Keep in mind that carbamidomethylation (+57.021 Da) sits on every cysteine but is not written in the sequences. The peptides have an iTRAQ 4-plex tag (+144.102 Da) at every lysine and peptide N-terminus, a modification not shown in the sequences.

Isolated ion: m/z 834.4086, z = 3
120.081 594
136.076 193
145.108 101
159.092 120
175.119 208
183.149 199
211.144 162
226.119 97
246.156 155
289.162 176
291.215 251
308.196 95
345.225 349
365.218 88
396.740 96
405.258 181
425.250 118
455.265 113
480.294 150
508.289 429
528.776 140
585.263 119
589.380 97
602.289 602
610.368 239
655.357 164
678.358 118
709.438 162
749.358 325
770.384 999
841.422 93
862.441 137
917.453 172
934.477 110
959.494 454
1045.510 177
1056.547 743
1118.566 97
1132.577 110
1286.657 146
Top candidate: TVYFDFQVGEDPPLFPSENR
Certainty: 99%
Lower-ranked matches: none close
Modified residues: only the fixed ones
Molecular formula: C113[13C]3H165N26[15N]O35
Theoretical neutral mass: 2500.2032 Da
Mass error: +0.3 ppm
Backbone bonds with an ion: 14 of 19
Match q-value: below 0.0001
Protein's organism: Mus musculus
Peak assignments:
120.081 594 imm F
136.076 193 imm Y
145.108 101 intact tag
159.092 120 unassigned
175.119 208 y1
183.149 199 int(PL-CO)
211.144 162 int(PL)
226.119 97 unassigned
246.156 155 b1
289.162 176 y2
291.215 251 unassigned
308.196 95 int(PPL)
345.225 349 b2
365.218 88 unassigned
396.740 96 unassigned
405.258 181 unassigned
425.250 118 unassigned
455.265 113 int(PPLF)
480.294 150 a3
508.289 429 b3
528.776 140 y9²⁺
585.263 119 y5-NH3
589.380 97 unassigned
602.289 602 y5
610.368 239 unassigned
655.357 164 b4
678.358 118 unassigned
709.438 162 unassigned
749.358 325 y6
770.384 999 b5
841.422 93 unassigned
862.441 137 y7
917.453 172 b6
934.477 110 unassigned
959.494 454 y8
1045.510 177 b7
1056.547 743 y9
1118.566 97 unassigned
1132.577 110 unassigned
1286.657 146 unassigned

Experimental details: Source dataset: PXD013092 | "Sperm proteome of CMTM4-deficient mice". The sample comes from Mus musculus. Conditions of this sample: material: sperm; itraq mix: Cmtm4 knockout and wild type. Cleavage enzyme: trypsin. The instrument in this experiment was Q Exactive.